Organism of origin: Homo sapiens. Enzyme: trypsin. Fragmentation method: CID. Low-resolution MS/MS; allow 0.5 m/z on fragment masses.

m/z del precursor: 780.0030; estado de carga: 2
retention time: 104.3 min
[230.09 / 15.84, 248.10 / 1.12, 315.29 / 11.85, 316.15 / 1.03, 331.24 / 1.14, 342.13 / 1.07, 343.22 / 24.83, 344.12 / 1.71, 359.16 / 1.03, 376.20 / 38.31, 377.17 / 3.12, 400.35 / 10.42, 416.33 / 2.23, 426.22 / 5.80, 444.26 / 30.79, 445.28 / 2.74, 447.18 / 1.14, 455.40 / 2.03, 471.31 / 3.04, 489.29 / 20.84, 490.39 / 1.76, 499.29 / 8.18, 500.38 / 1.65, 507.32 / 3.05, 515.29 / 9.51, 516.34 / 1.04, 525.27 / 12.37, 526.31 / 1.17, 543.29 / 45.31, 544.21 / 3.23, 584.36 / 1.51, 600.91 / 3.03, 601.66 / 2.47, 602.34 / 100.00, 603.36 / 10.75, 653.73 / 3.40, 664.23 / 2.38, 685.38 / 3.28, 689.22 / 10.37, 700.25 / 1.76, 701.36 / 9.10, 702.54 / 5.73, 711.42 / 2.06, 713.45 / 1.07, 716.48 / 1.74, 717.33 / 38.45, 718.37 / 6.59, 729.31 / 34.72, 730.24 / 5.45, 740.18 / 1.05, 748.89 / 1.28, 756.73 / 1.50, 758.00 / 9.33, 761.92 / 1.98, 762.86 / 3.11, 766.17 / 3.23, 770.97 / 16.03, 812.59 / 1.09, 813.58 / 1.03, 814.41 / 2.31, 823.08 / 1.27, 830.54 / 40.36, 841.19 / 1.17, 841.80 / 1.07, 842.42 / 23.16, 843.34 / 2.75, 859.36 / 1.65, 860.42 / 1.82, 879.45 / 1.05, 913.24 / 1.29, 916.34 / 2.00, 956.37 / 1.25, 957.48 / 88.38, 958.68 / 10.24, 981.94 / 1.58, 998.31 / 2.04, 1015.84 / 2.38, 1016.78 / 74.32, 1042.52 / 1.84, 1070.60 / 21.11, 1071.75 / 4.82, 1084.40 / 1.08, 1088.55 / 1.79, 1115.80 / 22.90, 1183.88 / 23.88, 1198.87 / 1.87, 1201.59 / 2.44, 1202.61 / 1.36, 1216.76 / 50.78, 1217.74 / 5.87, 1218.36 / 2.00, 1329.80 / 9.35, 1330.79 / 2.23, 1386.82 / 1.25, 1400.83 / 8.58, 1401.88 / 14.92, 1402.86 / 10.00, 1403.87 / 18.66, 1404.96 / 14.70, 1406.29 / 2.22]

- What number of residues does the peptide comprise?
  9 amino acid residues.

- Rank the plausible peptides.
  [+229.1629]-ITVWLDLLK[+229.1629] (99%)

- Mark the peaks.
    315.29 a1
  343.22 b1
  376.20 y1
  377.17 y1 isotope
  416.33 a2
  426.22 b2-H2O
  444.26 b2
  445.28 b2 isotope
  471.31 y2-H2O
  489.29 y2
  490.39 y2 isotope
  515.29 a3
  525.27 b3-H2O
  526.31 b3-H2O isotope
  543.29 b3
  544.21 b3 isotope
  602.34 y3
  603.36 y3 isotope
  701.36 a4
  711.42 b4-H2O
  717.33 y4
  718.37 y4 isotope
  729.31 b4
  730.24 b4 isotope
  770.97 p-H2O 2+
  814.41 a5
  830.54 y5
  842.42 b5
  843.34 b5 isotope
  957.48 b6
  1016.78 y6
  1070.60 b7
  1071.75 b7 isotope
  1115.80 y7
  1216.76 y8
  1217.74 y8 isotope

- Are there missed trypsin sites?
  It has none.

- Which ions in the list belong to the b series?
  b1, b2, b3, b4, b5, b6 and b7.